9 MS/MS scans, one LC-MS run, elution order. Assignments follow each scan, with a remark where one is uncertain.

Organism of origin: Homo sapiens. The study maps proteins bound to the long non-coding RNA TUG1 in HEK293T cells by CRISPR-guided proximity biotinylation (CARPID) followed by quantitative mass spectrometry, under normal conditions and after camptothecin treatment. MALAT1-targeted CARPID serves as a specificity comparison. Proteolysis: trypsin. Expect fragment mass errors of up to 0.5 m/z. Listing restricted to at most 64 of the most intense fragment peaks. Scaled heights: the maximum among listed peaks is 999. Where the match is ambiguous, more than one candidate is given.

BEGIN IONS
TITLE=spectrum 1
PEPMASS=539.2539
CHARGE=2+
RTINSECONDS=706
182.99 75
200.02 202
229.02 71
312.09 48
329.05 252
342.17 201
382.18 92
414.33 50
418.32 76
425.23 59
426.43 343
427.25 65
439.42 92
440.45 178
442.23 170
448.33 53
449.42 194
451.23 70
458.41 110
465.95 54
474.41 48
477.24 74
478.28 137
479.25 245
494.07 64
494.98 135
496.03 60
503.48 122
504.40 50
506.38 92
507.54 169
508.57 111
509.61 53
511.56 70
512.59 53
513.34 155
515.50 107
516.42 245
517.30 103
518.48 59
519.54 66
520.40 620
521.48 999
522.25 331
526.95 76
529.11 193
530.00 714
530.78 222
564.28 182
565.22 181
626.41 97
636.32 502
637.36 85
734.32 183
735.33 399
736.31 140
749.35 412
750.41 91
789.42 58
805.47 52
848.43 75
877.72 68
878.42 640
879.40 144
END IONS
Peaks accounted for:
y3	418.32
y4	565.22
y5	636.32
y6	749.35
y7	878.42
b2	200.02
b3	329.05
b4	442.23
b5	513.34
b7	789.42
b2-NH3	182.99
b3-NH3	312.09
b4-NH3	425.23
a4	414.33
prec-H2O²⁺	530.00
y5 M+1	637.36
y6 M+1	750.41
y7 M+1	879.40
Peptide candidates:
#1 AQEIAM(+15.99)Q(+0.98)NR 75%
#2 AQEIAM(+15.99)QN(+0.98)R 20%
These differ only in where the modification sits.
From protein: Methylcrotonoyl-CoA carboxylase beta chain, mitochondrial (MCCC2, Q9HCC0) | Taxon: Homo sapiens

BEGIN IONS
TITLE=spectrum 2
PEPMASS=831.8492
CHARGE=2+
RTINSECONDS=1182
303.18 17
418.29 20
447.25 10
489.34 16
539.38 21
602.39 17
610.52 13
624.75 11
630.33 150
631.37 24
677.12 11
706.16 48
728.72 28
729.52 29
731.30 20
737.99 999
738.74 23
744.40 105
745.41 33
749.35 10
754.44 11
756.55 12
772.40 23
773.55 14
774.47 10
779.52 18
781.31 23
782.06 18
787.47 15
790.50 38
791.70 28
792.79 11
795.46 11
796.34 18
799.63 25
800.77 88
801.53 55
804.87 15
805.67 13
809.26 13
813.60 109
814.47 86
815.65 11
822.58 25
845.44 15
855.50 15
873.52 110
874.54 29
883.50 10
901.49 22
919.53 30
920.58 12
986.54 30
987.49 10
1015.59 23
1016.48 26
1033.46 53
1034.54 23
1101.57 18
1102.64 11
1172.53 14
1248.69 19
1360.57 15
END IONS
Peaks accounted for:
y4	418.29
y6	630.33
y7	744.40
y8	873.52
y9	986.54
y13²⁺	737.99
y14²⁺	781.31
b7	790.50
b8	919.53
b9	1033.46
b7-H2O	772.40
b8-H2O	901.49
b9-H2O	1015.59
b9-NH3	1016.48
y6 M+1	631.37
y7 M+1	745.41
b7-H2O M+1	773.55
y8 M+1	874.54
b8 M+1	920.58
y9 M+1	987.49
b9 M+1	1034.54
Peptide candidates:
#1 TSPEM(+15.99)DIQ(+0.98)NPDDGAR 90%
#2 TSPEM(+15.99)DIQN(+0.98)PDDGAR 5%
These differ only in where the modification sits.
Monoisotopic mass: 1661.6839 Da | Bonds covered: 7 of 14 | From protein: Proliferation marker protein Ki-67 (MKI67, P46013) | Taxon: Homo sapiens

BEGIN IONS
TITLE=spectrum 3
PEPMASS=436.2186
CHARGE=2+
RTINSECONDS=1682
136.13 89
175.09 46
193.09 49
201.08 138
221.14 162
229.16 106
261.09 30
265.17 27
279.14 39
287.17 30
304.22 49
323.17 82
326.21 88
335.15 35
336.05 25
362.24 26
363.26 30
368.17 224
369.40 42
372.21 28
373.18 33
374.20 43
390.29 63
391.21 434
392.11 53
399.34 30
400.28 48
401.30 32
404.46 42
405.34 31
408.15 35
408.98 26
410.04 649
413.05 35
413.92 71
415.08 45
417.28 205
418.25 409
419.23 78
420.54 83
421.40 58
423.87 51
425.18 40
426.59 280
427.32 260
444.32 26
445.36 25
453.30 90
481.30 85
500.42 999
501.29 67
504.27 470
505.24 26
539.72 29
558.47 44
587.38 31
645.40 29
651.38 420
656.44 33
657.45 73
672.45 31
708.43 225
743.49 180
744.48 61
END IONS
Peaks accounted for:
y1	175.09
y2	304.22
y3	391.21
y4	504.27
y5	651.38
y5²⁺	326.21
y6	708.43
b2	221.14
b3	368.17
b4	481.30
y2-NH3	287.17
y3-H2O	373.18
y3-NH3	374.20
a2	193.09
a4	453.30
prec-H2O²⁺	427.32
y3 M+1	392.11
y4 M+1	505.24
Peptide candidates:
#1 YGFLSER 99%
Monoisotopic mass: 870.4236 Da | Bonds covered: 6 of 6 | From protein: Pyruvate carboxylase, mitochondrial (PC, P11498) | Taxon: Homo sapiens

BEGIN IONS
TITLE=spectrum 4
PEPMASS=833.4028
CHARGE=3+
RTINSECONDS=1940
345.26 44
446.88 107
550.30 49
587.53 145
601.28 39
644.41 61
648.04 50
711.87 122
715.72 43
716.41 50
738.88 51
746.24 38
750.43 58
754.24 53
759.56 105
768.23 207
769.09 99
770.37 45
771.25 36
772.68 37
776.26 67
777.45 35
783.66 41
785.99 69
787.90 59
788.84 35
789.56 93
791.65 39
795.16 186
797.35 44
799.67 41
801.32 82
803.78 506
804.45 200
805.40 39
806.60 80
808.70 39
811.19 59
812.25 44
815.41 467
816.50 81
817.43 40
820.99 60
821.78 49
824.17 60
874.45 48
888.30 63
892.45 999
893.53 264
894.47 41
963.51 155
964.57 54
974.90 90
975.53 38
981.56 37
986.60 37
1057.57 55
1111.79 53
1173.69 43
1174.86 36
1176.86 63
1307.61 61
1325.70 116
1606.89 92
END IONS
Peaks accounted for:
y8	892.45
y8²⁺	446.88
y9	963.51
y11	1173.69
y11²⁺	587.53
y13²⁺	644.41
y16²⁺	824.17
y17²⁺	888.30
y19²⁺	974.90
y22²⁺	1111.79
b5	550.30
b9	981.56
b13	1325.70
b14²⁺	711.87
b15²⁺	768.23
b16	1606.89
b16²⁺	803.78
b23²⁺	1176.86
y8-H2O	874.45
b13-H2O	1307.61
y15²⁺ or b15-H2O²⁺	759.56
b16-H2O²⁺ or y7	795.16
y8 M+1	893.53
y9 M+1	964.57
y11 M+1	1174.86
Peptide candidates:
#1 YLSSVSSQETQ(+0.98)GGPLAPM(+15.99)TGTIEK 80%
#2 YLSSVSSQ(+0.98)ETQGGPLAPM(+15.99)TGTIEK 5%
#3 another sequence or form 15%
These differ only in where the modification sits.
From protein: Methylcrotonoyl-CoA carboxylase subunit alpha, mitochondrial (MCCC1, Q96RQ3) | Taxon: Homo sapiens

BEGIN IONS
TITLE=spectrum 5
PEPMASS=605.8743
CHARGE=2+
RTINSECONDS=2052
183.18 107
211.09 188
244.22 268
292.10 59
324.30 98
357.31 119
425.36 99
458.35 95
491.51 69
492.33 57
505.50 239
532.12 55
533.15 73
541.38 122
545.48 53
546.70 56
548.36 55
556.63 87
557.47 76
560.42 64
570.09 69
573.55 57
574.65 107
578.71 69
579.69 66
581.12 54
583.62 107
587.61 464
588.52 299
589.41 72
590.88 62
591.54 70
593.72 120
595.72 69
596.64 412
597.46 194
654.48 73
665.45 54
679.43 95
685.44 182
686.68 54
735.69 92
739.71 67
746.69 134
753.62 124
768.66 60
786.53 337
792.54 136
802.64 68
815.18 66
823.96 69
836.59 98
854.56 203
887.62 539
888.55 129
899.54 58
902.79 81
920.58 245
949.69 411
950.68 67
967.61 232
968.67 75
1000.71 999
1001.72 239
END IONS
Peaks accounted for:
y2	244.22
y3	357.31
y4	458.35
y6	685.44
y7	786.53
y8	887.62
y9	1000.71
b2	211.09
b3	324.30
b4	425.36
b6	654.48
b7	753.62
b8	854.56
b9	967.61
y7-H2O	768.66
b8-H2O	836.59
b9-H2O	949.69
a2	183.18
prec-H2O²⁺	596.64
y8 M+1	888.55
b9 M+1	968.67
y9 M+1	1001.72
Peptide candidates:
#1 PIITTQVTIPK 99%
Monoisotopic mass: 1209.7333 Da | Bonds covered: 8 of 10 | From protein: Heterogeneous nuclear ribonucleoprotein K (HNRNPK, P61978) | Taxon: Homo sapiens

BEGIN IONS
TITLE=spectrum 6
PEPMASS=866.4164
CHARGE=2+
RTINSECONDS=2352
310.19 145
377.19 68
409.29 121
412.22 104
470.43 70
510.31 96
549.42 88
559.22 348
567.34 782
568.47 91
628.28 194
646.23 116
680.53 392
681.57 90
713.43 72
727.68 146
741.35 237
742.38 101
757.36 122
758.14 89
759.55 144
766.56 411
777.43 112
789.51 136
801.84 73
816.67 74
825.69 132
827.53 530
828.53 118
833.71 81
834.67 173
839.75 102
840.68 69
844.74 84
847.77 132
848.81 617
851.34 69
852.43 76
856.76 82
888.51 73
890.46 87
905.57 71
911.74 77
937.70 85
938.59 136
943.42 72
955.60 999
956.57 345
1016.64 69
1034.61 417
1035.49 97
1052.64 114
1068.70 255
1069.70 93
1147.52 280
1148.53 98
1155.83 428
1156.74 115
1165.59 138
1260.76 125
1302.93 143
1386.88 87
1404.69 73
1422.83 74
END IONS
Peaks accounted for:
y2	310.19
y3	409.29
y4	510.31
y5	567.34
y6	680.53
y7	827.53
y8	955.60
y9	1068.70
y10	1155.83
y14²⁺	766.56
y15²⁺	801.84
b8	777.43
b9	905.57
b10	1052.64
b11	1165.59
b14	1422.83
y5-H2O	549.42
y8-NH3	938.59
b5-H2O	412.22
b6-H2O	559.22
b7-H2O	646.23
b9-NH3	888.51
b11-H2O	1147.52
b14-H2O	1404.69
y5 M+1	568.47
y6 M+1	681.57
y7 M+1	828.53
y8 M+1	956.57
y9 M+1	1069.70
y10 M+1	1156.74
Peptide candidates:
#1 EAGGN(+0.98)M(+15.99)SIQFLGTVYK 95%
Monoisotopic mass: 1730.8185 Da | Bonds covered: 11 of 15 | From protein: Propionyl-CoA carboxylase alpha chain, mitochondrial (PCCA, P05165) | Taxon: Homo sapiens

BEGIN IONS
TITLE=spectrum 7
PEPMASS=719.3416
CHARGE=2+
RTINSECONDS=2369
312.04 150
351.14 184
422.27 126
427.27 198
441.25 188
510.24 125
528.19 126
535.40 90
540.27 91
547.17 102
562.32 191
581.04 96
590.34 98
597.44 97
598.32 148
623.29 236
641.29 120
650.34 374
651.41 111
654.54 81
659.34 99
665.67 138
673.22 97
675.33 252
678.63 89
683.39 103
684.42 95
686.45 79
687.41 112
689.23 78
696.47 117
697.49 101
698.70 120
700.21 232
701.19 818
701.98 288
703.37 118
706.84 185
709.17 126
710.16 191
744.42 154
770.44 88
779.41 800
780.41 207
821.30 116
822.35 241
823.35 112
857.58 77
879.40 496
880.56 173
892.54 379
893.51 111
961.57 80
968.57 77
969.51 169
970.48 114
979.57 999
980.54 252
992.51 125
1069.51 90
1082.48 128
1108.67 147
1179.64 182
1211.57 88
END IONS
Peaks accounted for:
y3	351.14
y4	422.27
y5	535.40
y6	650.34
y7	779.41
y8	892.54
y9	979.57
y10	1108.67
y11	1179.64
y11²⁺	590.34
b6	659.34
y9-H2O	961.57
b4-H2O	441.25
b5-H2O	528.19
b6-H2O	641.29
b7-H2O	770.44
b10-H2O	1069.51
y6 M+1	651.41
y7 M+1	780.41
y8 M+1	893.51
y9 M+1	980.54
Peptide candidates:
#1 EEAQ(+0.98)SLEDLAGFK 99%
Monoisotopic mass: 1436.6671 Da | Bonds covered: 9 of 12 | From protein: Proliferation marker protein Ki-67 (MKI67, P46013) | Taxon: Homo sapiens

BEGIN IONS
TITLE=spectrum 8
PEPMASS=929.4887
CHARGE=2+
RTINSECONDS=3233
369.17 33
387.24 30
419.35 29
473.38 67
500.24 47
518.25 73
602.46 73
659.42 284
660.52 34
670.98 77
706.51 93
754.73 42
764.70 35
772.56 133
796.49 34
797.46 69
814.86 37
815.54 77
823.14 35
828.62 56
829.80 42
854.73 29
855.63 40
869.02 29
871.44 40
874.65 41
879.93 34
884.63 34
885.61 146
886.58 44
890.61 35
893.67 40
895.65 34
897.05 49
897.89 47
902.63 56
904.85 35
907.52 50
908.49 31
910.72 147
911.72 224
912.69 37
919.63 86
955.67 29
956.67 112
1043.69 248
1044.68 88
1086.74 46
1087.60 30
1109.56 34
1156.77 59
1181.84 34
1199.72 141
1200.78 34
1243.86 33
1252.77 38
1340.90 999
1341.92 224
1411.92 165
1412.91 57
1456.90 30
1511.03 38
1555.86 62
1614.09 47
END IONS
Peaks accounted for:
y5	473.38
y6	602.46
y7	659.42
y8	772.56
y9	885.61
y10	956.67
y11	1043.69
y12	1156.77
y13	1243.86
y14	1340.90
y14²⁺	670.98
y15	1411.92
y15²⁺	706.51
y16	1511.03
b5	518.25
b8	815.54
b9	902.63
b11	1086.74
b12	1199.72
b15	1456.90
b16	1555.86
b5-H2O	500.24
b8-H2O	797.46
b9-H2O	884.63
b10-H2O	955.67
b12-H2O	1181.84
a4	419.35
y7 M+1	660.52
y9 M+1	886.58
y11 M+1	1044.68
b11 M+1	1087.60
b12 M+1	1200.78
y14 M+1	1341.92
y15 M+1	1412.91
Peptide candidates:
#1 MSQ(+0.98)VAPSLSALIGEAVGAR 95%
Monoisotopic mass: 1856.9666 Da | Bonds covered: 14 of 18 | From protein: Nucleolar protein 56 (NOP56, O00567) | Taxon: Homo sapiens

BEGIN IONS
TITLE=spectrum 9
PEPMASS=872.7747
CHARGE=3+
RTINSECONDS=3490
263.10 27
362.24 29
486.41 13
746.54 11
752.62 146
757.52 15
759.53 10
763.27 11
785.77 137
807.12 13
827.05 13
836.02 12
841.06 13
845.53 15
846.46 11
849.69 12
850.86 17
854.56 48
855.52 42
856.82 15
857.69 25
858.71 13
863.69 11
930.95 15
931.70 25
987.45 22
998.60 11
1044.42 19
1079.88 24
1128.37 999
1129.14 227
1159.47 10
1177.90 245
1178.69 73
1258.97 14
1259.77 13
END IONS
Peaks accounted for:
y15²⁺	857.69
y17²⁺	987.45
y19²⁺	1079.88
y20²⁺	1128.37
y21²⁺	1177.90
y21³⁺	785.77
b2	263.10
b3	362.24
b14²⁺ or y20³⁺	752.62
Peptide candidates:
#1 VYVPALIFGQ(+0.98)LLTSSNYDDDEKK 45%
#2 VYVPALIFGQLLTSSN(+0.98)YDDDEKK 30%
#3 another sequence or form 25%
These differ only in where the modification sits.